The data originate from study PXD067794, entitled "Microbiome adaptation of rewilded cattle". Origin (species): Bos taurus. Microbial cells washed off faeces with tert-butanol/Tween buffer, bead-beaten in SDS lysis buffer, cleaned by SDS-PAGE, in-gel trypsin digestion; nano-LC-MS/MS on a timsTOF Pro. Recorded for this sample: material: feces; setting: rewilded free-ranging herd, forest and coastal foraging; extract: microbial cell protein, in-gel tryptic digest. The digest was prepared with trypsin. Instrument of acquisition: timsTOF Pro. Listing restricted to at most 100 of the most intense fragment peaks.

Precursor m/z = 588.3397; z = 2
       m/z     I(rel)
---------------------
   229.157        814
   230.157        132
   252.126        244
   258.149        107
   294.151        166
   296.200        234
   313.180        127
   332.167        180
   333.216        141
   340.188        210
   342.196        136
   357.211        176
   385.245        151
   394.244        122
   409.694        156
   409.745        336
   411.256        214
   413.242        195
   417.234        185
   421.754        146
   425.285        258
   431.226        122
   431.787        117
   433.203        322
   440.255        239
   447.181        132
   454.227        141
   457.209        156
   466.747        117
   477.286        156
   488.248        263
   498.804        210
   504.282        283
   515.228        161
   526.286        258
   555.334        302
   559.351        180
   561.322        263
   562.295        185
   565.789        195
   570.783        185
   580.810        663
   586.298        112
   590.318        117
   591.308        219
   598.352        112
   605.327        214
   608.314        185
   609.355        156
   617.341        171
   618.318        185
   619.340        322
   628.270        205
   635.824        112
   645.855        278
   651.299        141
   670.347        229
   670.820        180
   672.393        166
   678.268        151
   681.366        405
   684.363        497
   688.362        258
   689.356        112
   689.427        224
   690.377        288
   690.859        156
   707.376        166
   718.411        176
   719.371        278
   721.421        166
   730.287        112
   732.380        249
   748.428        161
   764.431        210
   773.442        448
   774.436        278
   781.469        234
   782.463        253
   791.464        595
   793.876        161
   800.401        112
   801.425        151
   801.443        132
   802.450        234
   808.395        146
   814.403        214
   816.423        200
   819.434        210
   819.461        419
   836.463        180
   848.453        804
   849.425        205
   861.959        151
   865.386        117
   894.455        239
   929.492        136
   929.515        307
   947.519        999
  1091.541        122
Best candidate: VTGVFTTLQPL (confidence 99%)
Formula: C55H90N12O16
Mass error: +4.3 ppm
Species: Bos taurus
Cleavage: one end was not made by the enzyme
Order not shown by the fragments: V1-G3, T7-L8, P10-L11
Fragment annotation:
947.519 → b9
229.157 → y2
791.464 → a8
819.461 → b8
929.515 → b9-H2O
504.282 → b5
688.362 → b7-H2O
605.327 → b6
340.188 → y3-NH3
357.211 → b4
672.393 → y6
801.443 → b8-H2O
258.149 → b3